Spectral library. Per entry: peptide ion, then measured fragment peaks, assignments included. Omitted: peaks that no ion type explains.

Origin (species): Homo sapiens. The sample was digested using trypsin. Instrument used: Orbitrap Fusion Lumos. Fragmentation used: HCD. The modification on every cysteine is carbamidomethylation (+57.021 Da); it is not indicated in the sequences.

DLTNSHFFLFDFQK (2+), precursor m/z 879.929
147.112 28 y1
201.123 46 a2
311.172 26 int LTN-H2O
329.182 48 int LTN
537.268 40 y4
684.334 30 y5
765.876 29 y12++
797.419 35 y6
815.366 45 b7
870.927 55 precursor-H2O++
944.486 56 y7
962.434 48 b8
1075.520 62 b9
1091.555 54 y8
1222.589 44 b10
1228.614 50 y9
1337.618 100 b11
1484.684 36 b12
Confidence: near certain

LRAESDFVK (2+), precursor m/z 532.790
120.080 20 immonium F
129.102 33 y1-H2O
130.086 20 y1-NH3
147.112 44 y1
246.181 11 y2
253.165 5 b2-NH3
336.669 5 b6++
393.249 17 y3
523.786 8 precursor-H2O++
524.276 6 precursor-NH3++
672.331 90 b6
706.334 9 y6-H2O
791.402 5 a7
795.388 8 y7
819.399 100 b7
890.473 42 a8
918.468 65 b8
Confidence: near certain

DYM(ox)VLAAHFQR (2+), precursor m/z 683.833
120.081 14 immonium F
136.076 32 immonium Y
175.119 21 y1
251.103 14 a2
279.098 10 b2
362.136 10 b3-CH4SO
408.124 8 b3-H2O
426.134 54 b3
450.247 10 y3
512.790 9 y9-CH4SO++
525.202 14 b4
544.789 26 y9++
587.308 28 y4
651.836 44 precursor-CH4SO++
658.344 39 y5
729.382 84 y6
842.466 100 y7
941.535 61 y8
1088.564 7 y9
Confidence: near certain

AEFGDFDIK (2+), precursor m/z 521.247
102.055 16 immonium E
120.081 59 immonium F
129.102 11 y1-H2O
147.113 14 y1
173.092 100 a2
201.087 78 b2
260.197 37 y2
637.320 9 y5
694.341 48 y6
841.403 48 y7
Confidence: near certain

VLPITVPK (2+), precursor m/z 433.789
129.102 9 y1-H2O
130.086 2 y1-NH3
147.113 7 y1
173.128 6 int TV-CO
183.149 25 int LP-CO
185.165 74 a2
197.128 2 int VP
201.123 2 int TV
211.144 14 int LP
213.159 22 b2
226.155 6 y2-H2O
244.165 46 y2
294.181 15 int PIT-H2O
312.191 26 int PIT
318.707 4 y6-H2O++
327.712 90 y6++
343.234 6 y3
384.255 2 y7++
411.260 24 int PITV
444.281 30 y4
508.313 3 int PITVP
557.365 19 y5
636.410 1 y6-H2O
654.417 100 y6
767.500 2 y7
Confidence: near certain

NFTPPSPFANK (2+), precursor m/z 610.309
120.080 7 immonium F
129.102 7 y1-H2O
130.086 2 y1-NH3
147.112 5 y1
171.112 4 int TP-CO
199.107 2 int TP
234.123 16 a2
245.092 7 b2-NH3
262.118 24 b2
345.156 3 b3-H2O
346.140 4 b3-NH3
363.166 11 b3
380.704 3 y7++
429.229 22 y8++
470.747 4 y9-H2O++
479.752 4 y9++
576.314 9 y5
597.302 2 int PPSPFA
663.346 5 y6
760.398 19 y7
839.441 4 y8-H2O
857.451 100 y8
958.498 24 y9
Confidence: near certain